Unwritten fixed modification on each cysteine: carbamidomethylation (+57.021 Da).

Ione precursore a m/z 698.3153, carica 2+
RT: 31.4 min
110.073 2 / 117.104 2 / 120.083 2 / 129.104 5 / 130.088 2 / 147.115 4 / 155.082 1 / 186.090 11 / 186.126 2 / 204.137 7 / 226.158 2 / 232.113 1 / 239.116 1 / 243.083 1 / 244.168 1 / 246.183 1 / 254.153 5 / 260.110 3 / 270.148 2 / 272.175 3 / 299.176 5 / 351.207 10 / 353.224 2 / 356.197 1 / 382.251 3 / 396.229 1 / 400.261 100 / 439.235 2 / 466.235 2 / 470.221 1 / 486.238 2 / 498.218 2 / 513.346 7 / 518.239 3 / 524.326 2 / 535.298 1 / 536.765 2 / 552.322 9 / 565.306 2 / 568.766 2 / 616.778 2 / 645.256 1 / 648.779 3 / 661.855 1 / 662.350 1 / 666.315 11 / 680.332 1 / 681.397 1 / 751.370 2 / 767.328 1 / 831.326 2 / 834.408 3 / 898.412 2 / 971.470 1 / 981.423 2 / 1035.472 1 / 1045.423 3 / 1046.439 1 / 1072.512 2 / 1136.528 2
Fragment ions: y1 = 147.115 | y2 = 204.137 | y3 = 351.207 | y4 = 466.235 | y5 = 565.306 | y6 = 680.332 | y7 = 751.370 | y8 = 898.412 | y9 = 1035.472 | y9++ = 518.239 | y10 = 1136.528 | y10++ = 568.766 | y11++ = 648.779 | b2 = 260.110 | b4 = 498.218 | b5 = 645.256 | b7 = 831.326 | b9 = 1045.423 | y1-H2O = 129.104 | y1-NH3 = 130.088 | y2-H2O = 186.126 | y8-CH4SO = 834.408 | y9-CH4SO = 971.470 | y9-CH4SO++ = 486.238 | y10-CH4SO++ = 536.765 | y11-CH4SO++ = 616.778 | b7-CH4SO = 767.328 | b9-CH4SO = 981.423 | a2 = 232.113 | a4 = 470.221 | precursor-CH4SO++ = 666.315 | immonium H = 110.073 | immonium F = 120.083
Call: VCTHM(+15.99)ADVDFGK
Match confidence: 0.99
Elemental formula: C58H90N16O20S2; Matched intensity: 35%; Bonds covered: 11 of 11; Order not shown by the fragments: none

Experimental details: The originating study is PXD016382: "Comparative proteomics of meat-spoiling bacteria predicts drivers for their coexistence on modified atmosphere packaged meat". Sample details: material: bacterial cells; medium: meat simulation medium; time: exponential growth phase. Protease used: trypsin. Instrument and fragmentation method: Q Exactive HF-X, HCD.